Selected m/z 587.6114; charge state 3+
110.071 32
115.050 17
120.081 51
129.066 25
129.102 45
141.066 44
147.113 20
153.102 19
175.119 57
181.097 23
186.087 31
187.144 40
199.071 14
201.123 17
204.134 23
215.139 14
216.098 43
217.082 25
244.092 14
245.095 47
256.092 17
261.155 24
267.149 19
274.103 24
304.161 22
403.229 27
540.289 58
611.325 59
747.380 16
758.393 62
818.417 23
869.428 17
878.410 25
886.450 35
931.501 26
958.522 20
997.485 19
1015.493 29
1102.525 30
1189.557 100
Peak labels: 110.07 is Imm-H; 115.05 is b(2)+; 120.08 is Imm-F; 129.07 is internal GA; 175.12 is y(1)+; 186.09 is b(3)+; 187.14 is internal TL-CO; 199.07 is internal DT-H2O; 201.12 is internal LS; 215.14 is internal TL; 217.08 is internal DT; 244.09 is internal AGD; 256.09 is internal GDT-H2O; 274.10 is internal GDT; 304.16 is y(2)+; 403.23 is y(3)+; 540.29 is y(4)+; 611.33 is y(5)+; 758.39 is y(6)+; 869.43 is y(7)-NH3+; 886.45 is y(7)+; 997.49 is y(8)-H2O+; 1015.49 is y(8)+; 1102.53 is y(9)+; 1189.56 is y(10)+
Proposed peptides:
#1 GGAGDTLSSEQFAHVER [firm, 99%]
PTMs: none
Monoisotopic mass: 1759.8125 Da
Mass error: -0.1 ppm
Intensity explained: 67%
Order not fixed by the main ion series: G4-L7

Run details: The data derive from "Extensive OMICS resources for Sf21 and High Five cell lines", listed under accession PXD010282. Organisms in this study: Spodoptera frugiperda and Trichoplusia ni. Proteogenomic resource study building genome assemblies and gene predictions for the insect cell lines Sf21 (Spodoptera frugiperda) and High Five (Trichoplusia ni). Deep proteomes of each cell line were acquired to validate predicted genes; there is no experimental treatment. Peptides were generated by digestion with trypsin. Multiply charged fragments may be listed at their singly charged m/z, since the data were charge-deconvoluted.